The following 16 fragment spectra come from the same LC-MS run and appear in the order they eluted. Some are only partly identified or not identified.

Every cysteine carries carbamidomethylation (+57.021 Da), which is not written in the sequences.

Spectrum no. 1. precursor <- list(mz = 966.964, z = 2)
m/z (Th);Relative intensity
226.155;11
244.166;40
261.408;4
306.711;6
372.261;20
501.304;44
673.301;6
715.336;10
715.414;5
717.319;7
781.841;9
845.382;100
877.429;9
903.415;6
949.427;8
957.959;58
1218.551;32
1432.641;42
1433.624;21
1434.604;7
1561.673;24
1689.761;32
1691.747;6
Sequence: REGKEDEASTDVDEKPK 90%
Fragment annotation: y2-H2O (226.155) | y2 (244.166) | y3 (372.261) | y4 (501.304) | b6 (715.336) | b15++ (845.382) | precursor-H2O++ (957.959) | b14 (1561.673) | b15 (1689.761)

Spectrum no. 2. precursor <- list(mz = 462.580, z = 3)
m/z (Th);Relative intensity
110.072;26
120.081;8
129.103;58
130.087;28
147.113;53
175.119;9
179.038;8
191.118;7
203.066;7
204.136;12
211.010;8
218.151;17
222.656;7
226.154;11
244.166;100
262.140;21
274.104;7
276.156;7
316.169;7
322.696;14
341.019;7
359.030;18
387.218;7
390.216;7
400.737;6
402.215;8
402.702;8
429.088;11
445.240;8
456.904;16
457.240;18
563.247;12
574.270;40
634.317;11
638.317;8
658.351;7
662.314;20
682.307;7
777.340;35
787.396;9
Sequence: RQAQEEAERLR 90%
Fragment annotation: y1 (175.119) | y3++ (222.656) | y5++ (322.696) | y6++ (387.218) | precursor-NH3+++ (456.904) | precursor-NH3+++ iso1 (457.240)

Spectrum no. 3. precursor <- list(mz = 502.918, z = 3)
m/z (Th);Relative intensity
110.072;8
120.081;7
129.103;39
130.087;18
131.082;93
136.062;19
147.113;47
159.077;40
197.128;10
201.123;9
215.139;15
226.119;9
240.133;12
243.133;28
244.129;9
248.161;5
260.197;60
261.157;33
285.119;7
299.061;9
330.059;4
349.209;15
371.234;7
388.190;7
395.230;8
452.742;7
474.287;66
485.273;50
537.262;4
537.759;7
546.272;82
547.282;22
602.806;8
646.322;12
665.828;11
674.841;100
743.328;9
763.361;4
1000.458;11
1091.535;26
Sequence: SAGSIPGERSTDTTK 99%
Fragment annotation: y1-H2O (129.103) | y1-NH3 (130.087) | a2 (131.082) | y1 (147.113) | b2 (159.077) | int(SI) (201.123) | y2 (248.161) | b4-H2O (285.119) | y3 (349.209) | y10-H2O++ (537.262) | y10-NH3++ (537.759) | y10++ (546.272) | y13++ (674.841) | y10 (1091.535)

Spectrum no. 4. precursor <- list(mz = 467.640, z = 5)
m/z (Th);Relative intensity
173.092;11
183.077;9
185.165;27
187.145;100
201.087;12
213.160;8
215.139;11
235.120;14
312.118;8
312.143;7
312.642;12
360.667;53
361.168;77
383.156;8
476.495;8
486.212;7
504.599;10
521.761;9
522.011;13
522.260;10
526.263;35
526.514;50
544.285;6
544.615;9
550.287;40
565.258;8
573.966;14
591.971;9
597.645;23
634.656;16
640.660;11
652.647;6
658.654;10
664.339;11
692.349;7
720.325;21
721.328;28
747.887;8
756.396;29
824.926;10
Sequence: TIEAEAAHGTVTRHYREHQK 90%
Fragment annotation: a2 (187.145) | b2 (215.139) | y12+++ (504.599) | y13+++ (550.287) | y14+++ (573.966) | y15+++ (597.645) | y16+++ (640.660) | y17+++ (664.339) | y12-NH3++ (747.887) | y12++ (756.396) | y13++ (824.926)

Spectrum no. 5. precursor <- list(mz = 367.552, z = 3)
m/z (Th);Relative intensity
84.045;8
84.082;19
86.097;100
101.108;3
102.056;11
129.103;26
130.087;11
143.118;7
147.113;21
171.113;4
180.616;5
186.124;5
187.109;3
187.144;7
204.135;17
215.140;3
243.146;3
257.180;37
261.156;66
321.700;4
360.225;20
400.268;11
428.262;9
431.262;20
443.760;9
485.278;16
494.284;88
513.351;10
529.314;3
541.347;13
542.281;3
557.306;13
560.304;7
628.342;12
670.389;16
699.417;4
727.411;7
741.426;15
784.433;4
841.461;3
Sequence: ITRGIEAVGGK 99%
Fragment annotation: Imm-E-H2O (84.045) | Imm-K-NH3 (84.082) | Imm-L/I (86.097) | Imm-K (101.108) | Imm-E (102.056) | y1-H2O (129.103) | y1-NH3 (130.087) | int(GI-CO) (143.118) | y1 (147.113) | int(GI) (171.113) | y4++ (180.616) | b3++ (186.124) | y2-NH3 (187.109) | a2 (187.144) | y2 (204.135) | b2 (215.140) | y3-H2O (243.146) | y3 (261.156) | y4 (360.225) | a4 (400.268) | b4 (428.262) | y5 (431.262) | y9++ (443.760) | y10-H2O++ (485.278) | y10++ (494.284) | a5 (513.351) | b5 (541.347) | y6 (560.304) | b6 (670.389) | b7 (741.426)

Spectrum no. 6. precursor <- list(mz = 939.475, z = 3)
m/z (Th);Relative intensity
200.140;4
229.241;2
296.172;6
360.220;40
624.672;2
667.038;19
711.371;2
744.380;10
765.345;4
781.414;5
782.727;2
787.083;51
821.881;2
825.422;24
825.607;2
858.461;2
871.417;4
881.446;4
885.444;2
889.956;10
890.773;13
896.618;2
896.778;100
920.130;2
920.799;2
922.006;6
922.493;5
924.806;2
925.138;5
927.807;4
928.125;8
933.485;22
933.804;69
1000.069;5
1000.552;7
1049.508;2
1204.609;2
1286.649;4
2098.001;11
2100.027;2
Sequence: NIDDGTSDRPYSHALVAGIDRYPRK 90%
Fragment annotation: a2 (200.140) | y5++ (360.220) | b14++ (765.345) | b15++ (821.881) | b16++ (871.417) | y16++ (922.006) | precursor-H2O+++ (933.485) | precursor-NH3+++ (933.804) | y17++ (1000.069) | b20++ (1049.508) | y23-NH3++ (1286.649) | b20 (2098.001)

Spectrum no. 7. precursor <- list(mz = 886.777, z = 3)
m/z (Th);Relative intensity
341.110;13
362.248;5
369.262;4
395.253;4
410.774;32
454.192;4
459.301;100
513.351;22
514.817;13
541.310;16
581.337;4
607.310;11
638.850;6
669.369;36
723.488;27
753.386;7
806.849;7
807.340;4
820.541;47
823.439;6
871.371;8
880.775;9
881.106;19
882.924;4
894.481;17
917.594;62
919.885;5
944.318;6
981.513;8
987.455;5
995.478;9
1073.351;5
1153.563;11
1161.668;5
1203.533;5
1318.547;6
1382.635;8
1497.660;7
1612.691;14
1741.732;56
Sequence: IVRGDQPGASGDNDDDEPPPLPRLK 99%
Fragment annotation: y6++ (362.248) | b3 (369.262) | y7++ (410.774) | y8++ (459.301) | y4 (513.351) | y9-H2O++ (514.817) | b5 (541.310) | y10++ (581.337) | y11++ (638.850) | b6 (669.369) | y6 (723.488) | y13++ (753.386) | b16++ (806.849) | y7 (820.541) | b8 (823.439) | b17++ (871.371) | precursor-H2O+++ (880.775) | precursor-NH3+++ (881.106) | y16++ (882.924) | b9 (894.481) | y8 (917.594) | b10 (981.513) | y19++ (995.478) | b12 (1153.563) | y10 (1161.668) | b14 (1382.635) | b15 (1497.660) | b16 (1612.691) | b17 (1741.732)

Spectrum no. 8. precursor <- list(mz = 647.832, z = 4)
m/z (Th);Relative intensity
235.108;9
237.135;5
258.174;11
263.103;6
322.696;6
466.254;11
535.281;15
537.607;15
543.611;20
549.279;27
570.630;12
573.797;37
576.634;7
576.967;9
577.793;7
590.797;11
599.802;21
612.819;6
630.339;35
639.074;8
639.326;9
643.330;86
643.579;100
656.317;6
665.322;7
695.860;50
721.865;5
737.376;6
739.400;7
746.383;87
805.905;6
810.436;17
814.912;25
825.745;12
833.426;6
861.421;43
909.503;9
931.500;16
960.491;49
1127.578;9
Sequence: LGQYRNEVHTMLGQSTEEIRAR 90%
Fragment annotation: int(VH) (237.135) | y4++ (258.174) | y5++ (322.696) | y14+++ (543.611) | b9++ (549.279) | y10++ (573.797) | y15+++ (576.634) | y15+++ iso1 (576.967) | b10-H2O++ (590.797) | b10++ (599.802) | y11++ (630.339) | precursor-H2O++++ (643.330) | precursor-NH3++++ (643.579) | b11-H2O++ (656.317) | b11++ (665.322) | y12++ (695.860) | b12++ (721.865) | y13-H2O++ (737.376) | y13++ (746.383) | y14++ (814.912) | y21+++ (825.745) | a7 (833.426) | b7 (861.421) | b8 (960.491)

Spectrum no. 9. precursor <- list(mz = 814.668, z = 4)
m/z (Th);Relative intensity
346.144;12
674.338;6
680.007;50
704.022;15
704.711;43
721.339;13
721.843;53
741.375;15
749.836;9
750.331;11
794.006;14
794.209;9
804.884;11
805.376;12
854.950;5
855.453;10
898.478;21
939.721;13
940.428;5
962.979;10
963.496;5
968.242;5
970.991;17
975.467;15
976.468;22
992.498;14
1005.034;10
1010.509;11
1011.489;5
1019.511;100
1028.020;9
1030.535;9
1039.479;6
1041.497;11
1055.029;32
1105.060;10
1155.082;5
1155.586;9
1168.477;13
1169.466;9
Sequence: SSGPTSLFAVTVAPPGARQGQQQAGGDGKTEQK 60%
Fragment annotation: y20+++ (680.007) | y19++ (970.991) | y20-H2O++ (1010.509) | y20++ (1019.511) | b11-H2O (1030.535) | y21++ (1055.029) | y23++ (1155.082) | y23++ iso1 (1155.586)

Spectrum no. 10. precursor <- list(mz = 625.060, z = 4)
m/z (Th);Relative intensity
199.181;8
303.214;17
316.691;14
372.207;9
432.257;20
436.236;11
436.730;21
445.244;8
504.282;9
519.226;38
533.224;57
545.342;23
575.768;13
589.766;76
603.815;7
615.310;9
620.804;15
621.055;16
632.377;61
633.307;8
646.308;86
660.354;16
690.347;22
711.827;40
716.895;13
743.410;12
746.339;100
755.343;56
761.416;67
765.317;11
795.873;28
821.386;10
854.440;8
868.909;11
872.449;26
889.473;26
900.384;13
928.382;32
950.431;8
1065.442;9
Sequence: YERDSNYHLLMSVQESLERK 99%
Fragment annotation: y2 (303.214) | y5++ (316.691) | y6-H2O++ (372.207) | y3 (432.257) | y7-H2O++ (436.236) | y7-NH3++ (436.730) | y7++ (445.244) | b8++ (533.224) | y4 (545.342) | b9++ (589.766) | y10++ (603.815) | precursor-NH3++++ (620.804) | precursor-NH3++++ iso1 (621.055) | y5 (632.377) | b10++ (646.308) | y11++ (660.354) | b11++ (711.827) | y12++ (716.895) | y6-H2O (743.410) | b12-H2O++ (746.339) | b12++ (755.343) | y6 (761.416) | b6 (765.317) | b13-H2O++ (795.873) | b14++ (868.909) | y7-NH3 (872.449) | y7 (889.473) | a7 (900.384) | b7 (928.382) | b8 (1065.442)

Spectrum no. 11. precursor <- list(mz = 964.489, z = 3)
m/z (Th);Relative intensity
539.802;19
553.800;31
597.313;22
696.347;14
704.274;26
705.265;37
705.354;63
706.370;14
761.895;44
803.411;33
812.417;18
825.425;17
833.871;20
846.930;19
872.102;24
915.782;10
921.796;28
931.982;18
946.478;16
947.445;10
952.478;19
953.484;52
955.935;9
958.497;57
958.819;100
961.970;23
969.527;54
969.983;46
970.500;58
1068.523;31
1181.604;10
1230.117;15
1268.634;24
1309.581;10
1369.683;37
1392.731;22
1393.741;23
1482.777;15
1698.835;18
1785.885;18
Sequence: LLRFQSSHHSTDITSLDQYVERMK 90%
Fragment annotation: b9++ (553.800) | b10++ (597.313) | b12-H2O++ (696.347) | b12++ (705.354) | b13++ (761.895) | b14-H2O++ (803.411) | b14++ (812.417) | y6 (825.425) | b15-H2O++ (846.930) | y7 (953.484) | precursor-H2O+++ (958.497) | precursor-NH3+++ (958.819) | y16++ (961.970) | b8 (969.527) | b17++ (969.983) | y8 (1068.523) | y9 (1181.604) | y10 (1268.634) | y11 (1369.683) | y12 (1482.777) | y14 (1698.835) | y15 (1785.885)

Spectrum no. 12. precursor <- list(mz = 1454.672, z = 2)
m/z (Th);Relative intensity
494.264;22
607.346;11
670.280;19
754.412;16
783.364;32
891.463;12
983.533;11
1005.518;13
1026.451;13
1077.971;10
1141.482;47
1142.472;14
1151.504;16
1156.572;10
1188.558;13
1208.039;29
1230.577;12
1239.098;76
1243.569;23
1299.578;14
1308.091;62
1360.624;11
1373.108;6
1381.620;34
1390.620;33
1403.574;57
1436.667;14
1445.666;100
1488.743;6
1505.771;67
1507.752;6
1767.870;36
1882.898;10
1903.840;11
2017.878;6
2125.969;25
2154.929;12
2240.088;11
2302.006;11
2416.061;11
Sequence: STAGDTHLGGEDFDNRMVNHFIAEFK 99%
Fragment annotation: y4 (494.264) | y5 (607.346) | b7 (670.280) | y6 (754.412) | b8 (783.364) | y7 (891.463) | y8 (1005.518) | b11 (1026.451) | b20++ (1077.971) | b12 (1141.482) | b21++ (1151.504) | y20++ (1188.558) | b22++ (1208.039) | y21-NH3++ (1230.577) | y21++ (1239.098) | b23++ (1243.569) | b24-NH3++ (1299.578) | b24++ (1308.091) | y24++ (1360.624) | b25-NH3++ (1373.108) | b25++ (1381.620) | b14 (1403.574) | precursor-H2O++ (1445.666) | y12-NH3 (1488.743) | y12 (1505.771) | y14 (1767.870) | y15 (1882.898) | b18 (1903.840) | b19 (2017.878) | y18 (2125.969) | b20 (2154.929) | b21 (2302.006)

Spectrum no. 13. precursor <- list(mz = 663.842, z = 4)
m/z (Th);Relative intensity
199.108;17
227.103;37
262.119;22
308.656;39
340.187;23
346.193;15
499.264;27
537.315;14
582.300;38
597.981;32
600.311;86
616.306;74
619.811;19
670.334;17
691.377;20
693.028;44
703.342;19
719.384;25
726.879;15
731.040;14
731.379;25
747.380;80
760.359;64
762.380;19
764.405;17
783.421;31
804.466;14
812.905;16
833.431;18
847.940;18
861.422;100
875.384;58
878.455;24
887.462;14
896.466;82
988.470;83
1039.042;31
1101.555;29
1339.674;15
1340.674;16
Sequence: ERAAATFNPELITHILDGSPENTR 99%
Fragment annotation: int(PE-CO) (199.108) | int(PE) (227.103) | int(FN) (262.119) | y5++ (308.656) | int(PEL) (340.187) | b5 (499.264) | b6-H2O (582.300) | y16+++ (597.981) | b6 (600.311) | y5 (616.306) | y11++ (619.811) | y12++ (670.334) | int(PELITH) (691.377) | y6 (703.342) | a7 (719.384) | y13++ (726.879) | b7 (747.380) | y7 (760.359) | y14++ (783.421) | a8 (833.431) | y15++ (847.940) | b8 (861.422) | y8 (875.384) | y16-H2O++ (887.462) | y16++ (896.466) | y9 (988.470) | y10 (1101.555) | y12 (1339.674) | y12 iso1 (1340.674)

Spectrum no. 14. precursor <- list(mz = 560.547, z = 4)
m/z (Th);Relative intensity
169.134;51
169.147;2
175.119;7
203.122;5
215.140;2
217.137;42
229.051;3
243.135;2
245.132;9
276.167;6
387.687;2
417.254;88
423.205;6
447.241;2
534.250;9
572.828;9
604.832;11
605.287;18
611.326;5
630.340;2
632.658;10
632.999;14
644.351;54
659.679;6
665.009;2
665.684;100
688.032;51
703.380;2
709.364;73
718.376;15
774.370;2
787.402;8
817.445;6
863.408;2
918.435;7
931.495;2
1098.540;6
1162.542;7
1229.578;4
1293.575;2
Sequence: IMVSRSELDM(ox)LDIREIFR 90%
Fragment annotation: y1 (175.119) | int(EL-CO) (215.140) | a2 (217.137) | int(EL) (243.135) | b2 (245.132) | y6++ (417.254) | y9-CH4SO++ (572.828) | y9++ (604.832) | y15+++ (632.658) | y15+++ iso1 (632.999) | y16+++ (665.684) | y17+++ (709.364) | y7-NH3 (931.495)

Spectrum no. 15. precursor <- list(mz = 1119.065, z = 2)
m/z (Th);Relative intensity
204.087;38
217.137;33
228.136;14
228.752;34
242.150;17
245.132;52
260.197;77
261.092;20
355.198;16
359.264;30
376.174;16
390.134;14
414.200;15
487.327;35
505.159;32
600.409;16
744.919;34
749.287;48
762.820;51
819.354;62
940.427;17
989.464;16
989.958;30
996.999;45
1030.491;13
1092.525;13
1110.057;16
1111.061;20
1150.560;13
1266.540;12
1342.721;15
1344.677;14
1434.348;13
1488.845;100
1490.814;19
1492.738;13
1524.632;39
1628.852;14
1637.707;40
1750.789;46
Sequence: MLMEEDPEKYEELLQVIK 99%
Fragment annotation: a2 (217.137) | int(QV) (228.136) | int(LQ) (242.150) | b2 (245.132) | y2 (260.197) | int(ME) (261.092) | int(PEK) (355.198) | y3 (359.264) | b3 (376.174) | int(MEE) (390.134) | y4 (487.327) | int(MEED) (505.159) | y5 (600.409) | y12++ (744.919) | b6 (749.287) | b12++ (762.820) | b13++ (819.354) | b16++ (989.464) | b16++ iso1 (989.958) | y16++ (996.999) | precursor-H2O++ (1110.057) | b10 (1266.540) | y12 (1488.845) | b12 (1524.632) | b13 (1637.707) | b14 (1750.789)

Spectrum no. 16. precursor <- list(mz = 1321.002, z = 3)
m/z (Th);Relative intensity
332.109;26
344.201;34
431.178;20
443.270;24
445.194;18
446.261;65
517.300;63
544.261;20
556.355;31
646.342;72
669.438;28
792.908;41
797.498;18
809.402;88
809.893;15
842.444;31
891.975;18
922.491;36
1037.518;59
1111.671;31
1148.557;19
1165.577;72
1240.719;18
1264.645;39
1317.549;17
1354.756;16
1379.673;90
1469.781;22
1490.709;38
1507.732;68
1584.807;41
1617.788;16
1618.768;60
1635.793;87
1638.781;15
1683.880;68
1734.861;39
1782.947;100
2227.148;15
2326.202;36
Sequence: MLVVLLQGTRENDDVVSEDLVQQDVQDLYEAGELK 99%
Fragment annotation: int(SED) (332.109) | b3 (344.201) | int(VSED) (431.178) | b4 (443.270) | int(SEDL) (445.194) | y4 (446.261) | y5 (517.300) | b5 (556.355) | y6 (646.342) | b6 (669.438) | b14++ (792.908) | b7 (797.498) | y7 (809.402) | y14-NH3++ (809.893) | b15++ (842.444) | b16++ (891.975) | y8 (922.491) | y9 (1037.518) | b10 (1111.671) | y10-NH3 (1148.557) | y10 (1165.577) | b11 (1240.719) | y11 (1264.645) | b12 (1354.756) | y12 (1379.673) | b13 (1469.781) | y13-NH3 (1490.709) | y13 (1507.732) | b14 (1584.807) | y14-H2O (1617.788) | y14-NH3 (1618.768) | y14 (1635.793) | b15 (1683.880) | y15 (1734.861) | b16 (1782.947) | b20 (2227.148) | b21 (2326.202)

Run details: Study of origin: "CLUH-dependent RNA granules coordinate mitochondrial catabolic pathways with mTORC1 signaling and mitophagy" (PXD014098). Sample source (organism): Mus musculus. The sample: material: primary hepatocytes; genotype: liver-specific Cluh knockout. The proteins had been digested by trypsin. Data were collected with HCD fragmentation on Q Exactive.